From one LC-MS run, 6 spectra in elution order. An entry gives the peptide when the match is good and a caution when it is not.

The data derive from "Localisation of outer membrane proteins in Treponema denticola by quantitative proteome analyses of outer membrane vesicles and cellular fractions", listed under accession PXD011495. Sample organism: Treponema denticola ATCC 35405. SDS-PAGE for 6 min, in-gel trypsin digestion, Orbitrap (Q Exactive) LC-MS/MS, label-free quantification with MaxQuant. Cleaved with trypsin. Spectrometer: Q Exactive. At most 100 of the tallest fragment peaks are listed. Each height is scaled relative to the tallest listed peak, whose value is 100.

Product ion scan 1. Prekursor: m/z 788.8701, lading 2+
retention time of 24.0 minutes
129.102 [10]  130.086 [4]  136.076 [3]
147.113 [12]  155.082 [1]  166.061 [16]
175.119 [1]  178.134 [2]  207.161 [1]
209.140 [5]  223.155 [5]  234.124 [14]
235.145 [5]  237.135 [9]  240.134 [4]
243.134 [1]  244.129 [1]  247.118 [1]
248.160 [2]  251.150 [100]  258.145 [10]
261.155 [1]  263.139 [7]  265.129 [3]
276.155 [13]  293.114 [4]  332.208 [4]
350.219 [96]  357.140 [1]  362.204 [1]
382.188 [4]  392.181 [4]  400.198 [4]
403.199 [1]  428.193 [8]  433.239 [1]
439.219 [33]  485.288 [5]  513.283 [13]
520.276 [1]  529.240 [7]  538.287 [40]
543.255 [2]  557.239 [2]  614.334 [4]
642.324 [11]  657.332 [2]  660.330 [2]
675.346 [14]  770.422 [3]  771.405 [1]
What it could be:
1. (+26)-AGSDKELNTEEETK [tentative]
Neutral mass: 1575.726 Da
Fragment assignments:
* 129.102 = y1-18
* 130.086 = y1-17
* 147.113 = y1
* 155.082 = b2
* 248.160 = y2
* 357.140 = b4

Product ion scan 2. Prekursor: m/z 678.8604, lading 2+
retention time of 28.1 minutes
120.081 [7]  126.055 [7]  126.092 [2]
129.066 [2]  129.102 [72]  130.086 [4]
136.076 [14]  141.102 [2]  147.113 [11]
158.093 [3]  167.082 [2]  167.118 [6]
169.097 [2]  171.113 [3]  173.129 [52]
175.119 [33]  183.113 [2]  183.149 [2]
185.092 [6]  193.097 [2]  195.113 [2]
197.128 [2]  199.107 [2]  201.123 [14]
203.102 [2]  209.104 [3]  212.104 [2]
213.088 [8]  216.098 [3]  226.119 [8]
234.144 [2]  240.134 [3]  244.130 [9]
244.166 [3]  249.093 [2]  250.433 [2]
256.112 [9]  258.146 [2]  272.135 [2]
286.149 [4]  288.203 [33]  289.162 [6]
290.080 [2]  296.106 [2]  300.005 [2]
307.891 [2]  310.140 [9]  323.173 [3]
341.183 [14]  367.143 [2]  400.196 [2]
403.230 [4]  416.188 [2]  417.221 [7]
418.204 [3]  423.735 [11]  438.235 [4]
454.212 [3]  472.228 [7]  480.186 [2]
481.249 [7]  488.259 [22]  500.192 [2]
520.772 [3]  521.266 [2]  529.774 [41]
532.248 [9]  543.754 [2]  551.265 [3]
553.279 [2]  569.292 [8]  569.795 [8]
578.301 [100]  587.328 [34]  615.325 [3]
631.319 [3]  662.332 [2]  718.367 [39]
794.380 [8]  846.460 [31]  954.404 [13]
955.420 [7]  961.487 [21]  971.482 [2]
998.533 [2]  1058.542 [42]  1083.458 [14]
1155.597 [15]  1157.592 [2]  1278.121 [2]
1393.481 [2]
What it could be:
1. TVPPDKMVANQR isolated at M+1 [firm]
Modifications: none
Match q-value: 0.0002
Protein's organism: Treponema denticola
Neutral mass: 1355.706 Da (M+1 peak)
Fragment assignments:
* 158.093 = y1-17
* 167.118 = int(PP-28)
* 171.113 = int(VA)
* 173.129 = a2
* 175.119 = y1
* 183.113 = b2-18
* 185.092 = int(PD-28)
* 195.113 = int(PP)
* 197.128 = int(VP)
* 201.123 = b2
* 213.088 = int(PD)
* 244.130 = int(DK)
* 286.149 = y2-17
* 310.140 = int(PPD)
* 341.183 = int(PDK)
* 400.196 = y3-17
* 417.221 = y3
* 423.735 = y7(2+)
* 438.235 = int(PPDK)
* 481.249 = y8(2+)
* 488.259 = y4
* 520.772 = y9-18(2+)
* 521.266 = y9-17(2+)
* 529.774 = y9(2+)
* 569.292 = y10-18(2+)
* 569.795 = y10-17(2+)
* 578.301 = y10(2+)
* 587.328 = y5
* 718.367 = y6
* 846.460 = y7
* 961.487 = y8
* 1058.542 = y9
* 1155.597 = y10

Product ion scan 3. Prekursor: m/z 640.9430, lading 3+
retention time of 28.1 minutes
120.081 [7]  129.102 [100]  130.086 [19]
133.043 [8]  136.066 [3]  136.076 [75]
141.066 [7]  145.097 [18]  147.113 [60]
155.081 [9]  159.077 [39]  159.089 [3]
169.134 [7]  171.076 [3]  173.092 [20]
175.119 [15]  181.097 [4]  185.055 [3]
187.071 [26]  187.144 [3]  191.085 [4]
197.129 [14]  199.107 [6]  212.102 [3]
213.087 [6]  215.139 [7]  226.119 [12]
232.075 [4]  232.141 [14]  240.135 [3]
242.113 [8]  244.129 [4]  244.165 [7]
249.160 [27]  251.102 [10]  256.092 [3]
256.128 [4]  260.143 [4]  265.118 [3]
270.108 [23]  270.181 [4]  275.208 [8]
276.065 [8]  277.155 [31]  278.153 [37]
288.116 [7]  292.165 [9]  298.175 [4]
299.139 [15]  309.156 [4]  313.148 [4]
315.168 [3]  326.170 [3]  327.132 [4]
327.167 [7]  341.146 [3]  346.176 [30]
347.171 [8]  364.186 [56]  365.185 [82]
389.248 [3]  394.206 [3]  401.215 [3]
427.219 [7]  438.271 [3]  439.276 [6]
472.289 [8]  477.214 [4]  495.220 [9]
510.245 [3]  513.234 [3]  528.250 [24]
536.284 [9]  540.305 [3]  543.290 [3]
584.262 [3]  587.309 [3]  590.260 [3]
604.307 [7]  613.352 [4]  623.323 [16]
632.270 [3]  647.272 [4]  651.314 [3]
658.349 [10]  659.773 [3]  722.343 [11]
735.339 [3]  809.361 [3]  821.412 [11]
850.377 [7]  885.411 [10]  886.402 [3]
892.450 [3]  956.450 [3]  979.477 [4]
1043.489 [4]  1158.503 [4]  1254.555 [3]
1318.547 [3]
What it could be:
1. DATATAAC(cam)DSAYADM(ox)NKK isolated at M+1 [firm]
Modifications: carbamidomethylation on C8 and oxidation on M15
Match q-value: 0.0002
Protein's organism: Treponema denticola
Neutral mass: 1919.807 Da (M+1 peak)
Fragment assignments:
* 129.102 = y1-18
* 130.086 = y1-17
* 133.043 = imm(C(cam))
* 136.076 = imm(Y)
* 147.113 = y1
* 159.077 = a2
* 187.071 = b2
* 226.119 = int(ATA-18)
* 244.129 = int(ATA)
* 270.108 = b3-18
* 275.208 = y2
* 288.116 = b3
* 315.168 = int(ATAA)
* 341.146 = b4-18
* 389.248 = y3
* 472.289 = y4-64
* 513.234 = b6-18
* 536.284 = y4
* 584.262 = b7-18
* 651.314 = y5
* 658.349 = y6-64
* 659.773 = y11(2+)
* 722.343 = y6
* 821.412 = y7-64
* 885.411 = y7
* 892.450 = y8-64
* 956.450 = y8
* 979.477 = y9-64
* 1043.489 = y9
* 1158.503 = y10
* 1318.547 = y11

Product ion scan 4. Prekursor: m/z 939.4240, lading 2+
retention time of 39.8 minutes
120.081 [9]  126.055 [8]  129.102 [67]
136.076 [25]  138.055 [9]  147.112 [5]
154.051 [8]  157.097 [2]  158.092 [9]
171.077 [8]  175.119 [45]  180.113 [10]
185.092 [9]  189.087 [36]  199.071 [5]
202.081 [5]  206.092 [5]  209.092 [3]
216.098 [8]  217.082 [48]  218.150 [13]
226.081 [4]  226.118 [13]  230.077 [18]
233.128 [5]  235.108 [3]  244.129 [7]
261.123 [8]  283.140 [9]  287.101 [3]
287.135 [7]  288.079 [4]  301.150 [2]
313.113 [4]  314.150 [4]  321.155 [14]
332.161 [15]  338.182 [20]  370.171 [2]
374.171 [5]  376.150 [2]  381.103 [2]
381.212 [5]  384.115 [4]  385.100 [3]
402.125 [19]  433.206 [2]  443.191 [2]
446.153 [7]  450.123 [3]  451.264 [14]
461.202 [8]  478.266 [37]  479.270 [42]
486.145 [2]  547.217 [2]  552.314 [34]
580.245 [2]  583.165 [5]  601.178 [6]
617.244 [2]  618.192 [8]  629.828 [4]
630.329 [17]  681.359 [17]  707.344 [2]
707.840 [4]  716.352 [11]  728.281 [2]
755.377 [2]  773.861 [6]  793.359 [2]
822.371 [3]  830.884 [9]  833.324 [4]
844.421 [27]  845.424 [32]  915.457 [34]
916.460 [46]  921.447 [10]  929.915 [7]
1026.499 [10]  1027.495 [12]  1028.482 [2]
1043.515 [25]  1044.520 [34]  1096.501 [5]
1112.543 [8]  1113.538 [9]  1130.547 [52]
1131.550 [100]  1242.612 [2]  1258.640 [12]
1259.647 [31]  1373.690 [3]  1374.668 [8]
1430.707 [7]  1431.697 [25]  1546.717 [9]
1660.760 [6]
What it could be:
1. SENDGDKSQAYETLYR isolated at M+2 [firm]
Modifications: none
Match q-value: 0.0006
Protein's organism: Treponema denticola
Neutral mass: 1876.833 Da (M+2 peak)
Fragment assignments:
* 136.076 = imm(Y)
* 158.092 = y1-17
* 175.119 = y1
* 189.087 = a2
* 199.071 = b2-18
* 217.082 = b2
* 287.135 = int(SQA)
* 301.150 = int(GDK)
* 313.113 = b3-18
* 321.155 = y2-17
* 338.182 = y2
* 402.125 = int(NDGD)
* 446.153 = b4
* 451.264 = y3
* 486.145 = b5-17
* 552.314 = y4
* 601.178 = b6-17
* 618.192 = b6
* 629.828 = y10(2+)
* 630.329 = y10(2+) iso1
* 681.359 = y5
* 707.344 = y12-17(2+)
* 707.840 = y12-17(2+) iso1
* 728.281 = b7-18
* 833.324 = b8
* 844.421 = y6
* 845.424 = y6 iso1
* 915.457 = y7
* 916.460 = y7 iso1
* 929.915 = precursor-17(2+)
* 1026.499 = y8-17
* 1027.495 = y8-17 iso1
* 1043.515 = y8
* 1044.520 = y8 iso1
* 1112.543 = y9-18
* 1113.538 = y9-18 iso1
* 1130.547 = y9
* 1131.550 = y9 iso1
* 1258.640 = y10
* 1259.647 = y10 iso1
* 1430.707 = y12

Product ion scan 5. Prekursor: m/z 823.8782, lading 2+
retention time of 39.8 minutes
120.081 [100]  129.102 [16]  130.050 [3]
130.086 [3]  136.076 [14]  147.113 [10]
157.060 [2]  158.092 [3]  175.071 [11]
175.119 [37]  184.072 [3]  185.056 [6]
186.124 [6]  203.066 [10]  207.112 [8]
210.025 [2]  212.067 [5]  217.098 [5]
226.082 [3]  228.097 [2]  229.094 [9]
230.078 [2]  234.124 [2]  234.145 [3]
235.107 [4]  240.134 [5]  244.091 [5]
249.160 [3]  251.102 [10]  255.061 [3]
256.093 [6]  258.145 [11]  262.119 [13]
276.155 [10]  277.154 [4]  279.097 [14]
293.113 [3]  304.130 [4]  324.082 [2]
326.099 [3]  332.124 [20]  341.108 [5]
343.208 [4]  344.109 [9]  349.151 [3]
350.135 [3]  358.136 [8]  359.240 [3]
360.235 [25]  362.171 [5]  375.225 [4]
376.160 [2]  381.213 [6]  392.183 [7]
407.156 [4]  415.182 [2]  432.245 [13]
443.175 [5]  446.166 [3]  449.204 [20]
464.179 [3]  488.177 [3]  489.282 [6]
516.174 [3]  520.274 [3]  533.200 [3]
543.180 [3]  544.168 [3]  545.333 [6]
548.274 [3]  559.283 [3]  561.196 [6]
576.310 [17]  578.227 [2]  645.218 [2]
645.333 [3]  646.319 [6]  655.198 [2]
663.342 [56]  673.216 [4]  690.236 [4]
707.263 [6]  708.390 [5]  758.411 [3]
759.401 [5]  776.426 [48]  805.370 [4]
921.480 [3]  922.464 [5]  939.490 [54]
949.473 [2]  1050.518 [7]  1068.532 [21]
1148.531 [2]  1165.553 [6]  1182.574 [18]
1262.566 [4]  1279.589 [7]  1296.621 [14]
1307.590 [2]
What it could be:
1. DSFNNEYLSSEGKR isolated at M+1 [firm]
Modifications: none
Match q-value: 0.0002
Protein's organism: Treponema denticola
Neutral mass: 1645.742 Da (M+1 peak)
Fragment assignments:
* 120.081 = imm(F)
* 136.076 = imm(Y)
* 158.092 = y1-17
* 175.071 = a2
* 175.119 = y1
* 185.056 = b2-18
* 186.124 = int(GK)
* 203.066 = b2
* 207.112 = int(SF-28)
* 217.098 = int(SF-18)
* 226.082 = int(NE-18)
* 229.094 = int(NN)
* 234.124 = int(FN-28)
* 235.107 = int(SF)
* 244.091 = int(NE)
* 249.160 = int(YL-28)
* 262.119 = int(FN)
* 277.154 = int(YL)
* 293.113 = int(EY)
* 332.124 = b3-18
* 343.208 = y3-17
* 349.151 = int(SFN)
* 350.135 = b3
* 358.136 = int(NNE)
* 360.235 = y3
* 376.160 = int(FNN)
* 407.156 = int(NEY)
* 446.166 = b4-18
* 464.179 = b4
* 489.282 = y4
* 559.283 = y5-17
* 561.196 = b5-17
* 576.310 = y5
* 578.227 = b5
* 645.333 = y6-18
* 646.319 = y6-17
* 663.342 = y6
* 690.236 = b6-17
* 707.263 = b6
* 758.411 = y7-18
* 759.401 = y7-17
* 776.426 = y7
* 921.480 = y8-18
* 922.464 = y8-17
* 939.490 = y8
* 1050.518 = y9-18
* 1068.532 = y9
* 1165.553 = y10-17
* 1182.574 = y10
* 1279.589 = y11-17
* 1296.621 = y11

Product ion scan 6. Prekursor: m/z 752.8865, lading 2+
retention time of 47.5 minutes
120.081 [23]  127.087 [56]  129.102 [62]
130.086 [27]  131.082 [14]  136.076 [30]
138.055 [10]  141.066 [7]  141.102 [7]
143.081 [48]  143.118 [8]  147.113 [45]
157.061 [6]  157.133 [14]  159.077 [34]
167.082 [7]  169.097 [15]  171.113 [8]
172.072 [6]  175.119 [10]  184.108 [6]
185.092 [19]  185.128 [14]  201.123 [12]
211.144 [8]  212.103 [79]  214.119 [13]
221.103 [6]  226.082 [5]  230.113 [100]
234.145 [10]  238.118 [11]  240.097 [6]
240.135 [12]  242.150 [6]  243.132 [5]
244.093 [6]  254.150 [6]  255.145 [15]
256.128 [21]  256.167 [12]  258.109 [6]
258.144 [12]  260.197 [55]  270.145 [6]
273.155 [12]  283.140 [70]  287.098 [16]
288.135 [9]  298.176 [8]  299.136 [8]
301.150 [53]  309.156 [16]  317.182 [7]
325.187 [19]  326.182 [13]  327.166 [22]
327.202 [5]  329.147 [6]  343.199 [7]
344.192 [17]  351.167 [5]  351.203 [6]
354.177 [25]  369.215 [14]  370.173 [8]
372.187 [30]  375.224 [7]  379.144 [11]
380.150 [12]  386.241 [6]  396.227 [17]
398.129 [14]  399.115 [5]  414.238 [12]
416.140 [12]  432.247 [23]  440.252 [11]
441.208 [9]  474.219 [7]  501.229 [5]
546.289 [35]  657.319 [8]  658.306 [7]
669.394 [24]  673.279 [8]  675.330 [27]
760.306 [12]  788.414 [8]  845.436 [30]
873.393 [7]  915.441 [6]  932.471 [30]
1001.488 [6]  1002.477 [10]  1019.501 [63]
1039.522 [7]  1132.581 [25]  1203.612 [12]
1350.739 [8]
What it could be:
1. AASAALSSGIENGDIK isolated at M+1 [firm]
Modifications: none
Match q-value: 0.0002
Protein's organism: Treponema denticola
Neutral mass: 1503.758 Da (M+1 peak)
Fragment assignments:
* 129.102 = y1-18
* 130.086 = y1-17
* 131.082 = int(AS-28)
* 141.066 = int(AS-18)
* 143.081 = b2
* 143.118 = int(GI-28)
* 147.113 = y1
* 157.133 = int(AL-28)
* 159.077 = int(AS)
* 171.113 = int(GI)
* 172.072 = int(NG)
* 185.128 = int(AL)
* 201.123 = int(LS)
* 212.103 = b3-18
* 226.082 = int(EN-18)
* 230.113 = b3
* 240.135 = int(SGI-18)
* 243.132 = int(IE)
* 244.093 = int(EN)
* 256.167 = int(AAL)
* 258.144 = int(SGI)
* 260.197 = y2
* 273.155 = a4
* 283.140 = b4-18
* 287.098 = int(NGD)
* 301.150 = b4
* 343.199 = int(SAAL)
* 344.192 = a5
* 354.177 = b5-18
* 372.187 = b5
* 375.224 = y3
* 414.238 = y4-18
* 416.140 = int(ENGD)
* 432.247 = y4
* 546.289 = y5
* 657.319 = y6-18
* 658.306 = y6-17
* 675.330 = y6
* 788.414 = y7
* 845.436 = y8
* 915.441 = y9-17
* 932.471 = y9
* 1001.488 = y10-18
* 1002.477 = y10-17
* 1019.501 = y10
* 1132.581 = y11
* 1203.612 = y12